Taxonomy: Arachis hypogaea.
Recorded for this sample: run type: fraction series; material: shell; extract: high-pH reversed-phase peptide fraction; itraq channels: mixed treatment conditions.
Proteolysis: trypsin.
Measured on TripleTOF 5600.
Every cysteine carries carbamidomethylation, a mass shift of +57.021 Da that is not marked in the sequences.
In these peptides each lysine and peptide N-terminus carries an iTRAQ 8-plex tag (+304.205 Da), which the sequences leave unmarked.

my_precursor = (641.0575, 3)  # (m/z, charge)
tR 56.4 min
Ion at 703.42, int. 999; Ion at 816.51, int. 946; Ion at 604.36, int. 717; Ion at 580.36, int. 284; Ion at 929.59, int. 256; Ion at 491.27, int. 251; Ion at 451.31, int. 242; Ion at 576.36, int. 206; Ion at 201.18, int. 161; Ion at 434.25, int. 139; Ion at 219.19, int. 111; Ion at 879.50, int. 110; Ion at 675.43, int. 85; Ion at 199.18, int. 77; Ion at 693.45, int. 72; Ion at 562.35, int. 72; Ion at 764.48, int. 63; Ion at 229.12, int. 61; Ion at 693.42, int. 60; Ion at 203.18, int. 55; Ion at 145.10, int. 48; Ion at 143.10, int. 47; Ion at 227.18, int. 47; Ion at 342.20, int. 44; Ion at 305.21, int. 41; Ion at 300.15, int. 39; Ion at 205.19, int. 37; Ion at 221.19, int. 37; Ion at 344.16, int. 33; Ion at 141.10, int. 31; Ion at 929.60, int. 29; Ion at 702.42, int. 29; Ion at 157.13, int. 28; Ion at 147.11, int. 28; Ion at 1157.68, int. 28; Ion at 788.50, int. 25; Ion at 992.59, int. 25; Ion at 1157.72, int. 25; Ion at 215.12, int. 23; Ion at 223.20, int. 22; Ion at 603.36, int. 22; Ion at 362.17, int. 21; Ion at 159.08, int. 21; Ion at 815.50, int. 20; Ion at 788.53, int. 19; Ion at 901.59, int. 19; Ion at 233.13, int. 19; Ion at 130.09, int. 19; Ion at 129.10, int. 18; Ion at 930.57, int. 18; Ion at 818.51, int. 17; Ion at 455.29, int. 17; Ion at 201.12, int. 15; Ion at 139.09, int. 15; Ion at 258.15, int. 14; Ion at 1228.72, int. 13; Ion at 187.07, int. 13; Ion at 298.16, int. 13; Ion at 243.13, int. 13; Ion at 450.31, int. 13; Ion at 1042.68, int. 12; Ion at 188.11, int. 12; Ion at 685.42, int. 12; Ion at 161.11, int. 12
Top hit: EGLVLLIDAIEK
Confidence: very high
Other candidates: none close
Modified residues: only the fixed ones
Molecular formula: C74[13C]14H153N19[15N]2O25
Bond coverage: 11 of 11
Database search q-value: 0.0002
Fragment assignments: DA-CO internal at 159.08, DA internal at 187.07, LL-CO internal at 199.18, ID-CO internal at 201.12, LL internal at 227.18, ID internal at 229.12, IE internal at 243.13, IDA internal at 300.15, cleaved tag at 305.21, LID internal at 342.20, b1 at 434.25, y1 at 451.31, b2 at 491.27, y2-H2O at 562.35, a3 at 576.36, y2 at 580.36, b3 at 604.36, y3-H2O at 675.43, b4-H2O at 685.42, y3 at 693.45, b4 at 703.42, y4 at 764.48, b5 at 816.51, y5 at 879.50, a6 at 901.59, b6 at 929.60, y6 at 992.59, b7 at 1042.68, b8 at 1157.72, b9 at 1228.72